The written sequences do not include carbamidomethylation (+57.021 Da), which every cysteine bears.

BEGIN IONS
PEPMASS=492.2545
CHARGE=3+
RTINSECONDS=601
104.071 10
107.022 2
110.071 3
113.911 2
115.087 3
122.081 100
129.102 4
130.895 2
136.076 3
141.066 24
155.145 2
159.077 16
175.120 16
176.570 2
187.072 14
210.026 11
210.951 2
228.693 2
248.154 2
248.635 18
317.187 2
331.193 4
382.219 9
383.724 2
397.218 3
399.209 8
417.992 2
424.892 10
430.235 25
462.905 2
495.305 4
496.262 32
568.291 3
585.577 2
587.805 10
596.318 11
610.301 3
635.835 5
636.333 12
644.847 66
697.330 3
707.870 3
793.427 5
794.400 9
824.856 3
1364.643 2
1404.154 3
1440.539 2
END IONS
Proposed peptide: ADPQRIPSNPSHR
Conf.: high
Mods: none; Formula: C61H99N23O20; Calculated mass: 1473.7437 Da; Precursor mass error: -1.4 ppm; Explained intensity: 55%; Bonds covered: 9 of 12; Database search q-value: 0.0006; Protein match: EGF-containing fibulin-like extracellular matrix protein 1 (EFEMP1, Q12805); Location: 144-156; Organism: Homo sapiens; Precursor neutral mass: 1473.742 Da; Specificity: one end was not made by the enzyme
Labelled peaks: {"y11++": 644.847, "y4+": 496.262, "y11+++": 430.235, "y4++": 248.635, "a2+": 159.077, "y1+": 175.120, "b2+": 187.072, "y11-NH3++": 636.333, "y10++": 596.318, "y10-NH3++": 587.805, "internal-PQR": 382.219, "y7+": 794.400, "y3+": 399.209, "y11-H2O++": 635.835, "internal-PQRI": 495.305, "y6+": 697.330, "H immonium": 110.071, "y5+": 610.301, "b5+": 568.291}

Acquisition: The sample originates from Homo sapiens. The sample: material: urine; time: within 72 hours of birth; extract: MStern Blotting tryptic digest. The enzyme used for digestion was trypsin. Instrument and fragmentation method: Q Exactive, HCD.